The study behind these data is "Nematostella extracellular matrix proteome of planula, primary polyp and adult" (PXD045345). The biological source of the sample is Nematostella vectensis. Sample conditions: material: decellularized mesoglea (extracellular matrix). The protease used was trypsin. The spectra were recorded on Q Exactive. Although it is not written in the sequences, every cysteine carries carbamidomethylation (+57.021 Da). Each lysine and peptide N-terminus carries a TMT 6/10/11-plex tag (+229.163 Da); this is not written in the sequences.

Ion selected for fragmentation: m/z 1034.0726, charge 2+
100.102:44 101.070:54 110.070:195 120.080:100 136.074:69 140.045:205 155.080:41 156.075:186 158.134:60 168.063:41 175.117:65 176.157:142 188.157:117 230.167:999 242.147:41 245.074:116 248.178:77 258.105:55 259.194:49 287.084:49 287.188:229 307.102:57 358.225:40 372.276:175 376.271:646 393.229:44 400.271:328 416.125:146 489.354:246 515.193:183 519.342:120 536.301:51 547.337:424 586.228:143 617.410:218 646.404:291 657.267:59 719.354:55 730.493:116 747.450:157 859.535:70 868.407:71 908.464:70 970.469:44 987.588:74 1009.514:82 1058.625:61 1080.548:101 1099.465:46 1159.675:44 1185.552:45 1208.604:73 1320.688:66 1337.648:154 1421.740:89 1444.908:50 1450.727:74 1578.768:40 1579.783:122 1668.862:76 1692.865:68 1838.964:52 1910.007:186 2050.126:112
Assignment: unidentified
Observed mass: 2066.131 Da